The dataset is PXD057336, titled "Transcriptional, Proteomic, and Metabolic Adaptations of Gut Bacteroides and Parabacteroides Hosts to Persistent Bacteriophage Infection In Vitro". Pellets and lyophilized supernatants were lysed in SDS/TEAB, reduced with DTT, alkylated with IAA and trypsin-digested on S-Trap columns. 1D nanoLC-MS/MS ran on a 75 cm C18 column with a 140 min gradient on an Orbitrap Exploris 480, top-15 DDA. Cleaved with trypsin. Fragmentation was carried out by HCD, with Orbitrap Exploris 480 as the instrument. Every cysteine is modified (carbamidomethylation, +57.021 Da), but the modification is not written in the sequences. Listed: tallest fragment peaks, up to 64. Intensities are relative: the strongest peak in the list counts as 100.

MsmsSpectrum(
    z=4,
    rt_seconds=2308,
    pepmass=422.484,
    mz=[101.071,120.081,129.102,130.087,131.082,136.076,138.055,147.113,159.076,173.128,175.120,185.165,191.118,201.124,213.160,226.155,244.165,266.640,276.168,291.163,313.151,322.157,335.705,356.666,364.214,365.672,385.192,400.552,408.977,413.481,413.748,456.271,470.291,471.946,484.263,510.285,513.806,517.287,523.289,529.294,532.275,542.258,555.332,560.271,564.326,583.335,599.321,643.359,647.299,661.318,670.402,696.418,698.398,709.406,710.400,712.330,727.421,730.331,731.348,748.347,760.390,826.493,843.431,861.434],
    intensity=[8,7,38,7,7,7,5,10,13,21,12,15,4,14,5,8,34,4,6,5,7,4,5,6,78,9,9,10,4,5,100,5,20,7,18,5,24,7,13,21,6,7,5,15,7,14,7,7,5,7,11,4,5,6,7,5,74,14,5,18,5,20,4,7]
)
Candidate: TGDKGTTSLVGGNRVPK [almost certain]
Elemental formula: C70H123N23O25; Intensity explained: 79%; Bond coverage: 12 of 16; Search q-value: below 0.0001; From protein: Corrinoid adenosyltransferase (DWX27_17050, A0A3E4IQC7); Protein positions: 7-23; Observed mass: 1685.907 Da
Peak annotations: 129.102: y1-H2O+, 130.087: y1-NH3+, 131.082: a2+, 147.113: y1+, 159.076: b2+, 173.128: int SL-CO, 185.165: int LV-CO, 201.124: int SL, 213.160: int LV, 226.155: y2-H2O+, 244.165: y2+, 276.168: y8+++, 322.157: b7-H2O++, 335.705: y6++, 364.214: y7++, 365.672: b8-H2O++, 385.192: int GGNR, 413.748: y8++, 470.291: y9++, 471.946: y14+++, 510.285: y15+++, 513.806: y10++, 529.294: y16+++, 532.275: a6+, 542.258: b6-H2O+, 555.332: y11-H2O++, 560.271: b6+, 564.326: y11++, 643.359: y13++, 661.318: b7+, 670.402: y6+, 698.398: y14-H2O++, 710.400: y7-NH3+, 727.421: y7+, 730.331: b8-H2O+, 748.347: b8+, 826.493: y8+, 843.431: b9-H2O+, 861.434: b9+